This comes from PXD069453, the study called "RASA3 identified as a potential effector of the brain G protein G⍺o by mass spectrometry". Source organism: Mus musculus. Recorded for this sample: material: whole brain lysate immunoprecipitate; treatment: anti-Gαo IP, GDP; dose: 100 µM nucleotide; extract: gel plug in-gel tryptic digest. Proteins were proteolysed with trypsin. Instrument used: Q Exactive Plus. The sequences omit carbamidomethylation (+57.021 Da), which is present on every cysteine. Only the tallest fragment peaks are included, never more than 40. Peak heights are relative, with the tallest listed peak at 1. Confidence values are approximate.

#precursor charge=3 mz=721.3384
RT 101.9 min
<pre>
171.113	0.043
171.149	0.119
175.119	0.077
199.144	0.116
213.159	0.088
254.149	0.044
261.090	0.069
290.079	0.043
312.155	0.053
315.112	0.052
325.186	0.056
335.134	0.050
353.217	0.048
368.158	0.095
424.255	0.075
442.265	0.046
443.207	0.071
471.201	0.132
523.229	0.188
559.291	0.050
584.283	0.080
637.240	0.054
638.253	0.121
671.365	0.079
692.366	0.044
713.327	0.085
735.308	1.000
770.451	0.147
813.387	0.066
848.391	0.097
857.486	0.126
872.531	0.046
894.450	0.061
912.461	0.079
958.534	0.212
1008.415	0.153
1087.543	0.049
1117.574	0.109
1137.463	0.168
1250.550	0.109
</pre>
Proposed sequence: VVATAPGCGVIECIPDCTSR
Confidence: very high, 99%
Close rivals: -
Modifications: only the fixed ones; Chemical formula: C88H148N26O31S3; Calculated monoisotopic mass: 2160.9966 Da; Share of listed intensity explained: 69%; Cleavages seen: 11 of 19; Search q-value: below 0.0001; Observed mass: 2160.993 Da; Order not fixed by the main ion series: A3-A5, P6-G9, C17-S19
Peak assignments:
y6	735.31
y4	523.23
y9	1137.46
y8	1008.42
internal PGCGV	471.20
y5	638.25
a2	171.15
b2	199.14
y10	1250.55
y7	848.39
y6++	368.16
internal VI	213.16
internal PGCGVI	584.28
b10	912.46
y1	175.12
b5-H2O	424.26
b9	813.39
b10-H2O	894.45
internal PGC	315.11
b4-H2O	353.22
b5	442.27
internal EC	290.08
internal VA	171.11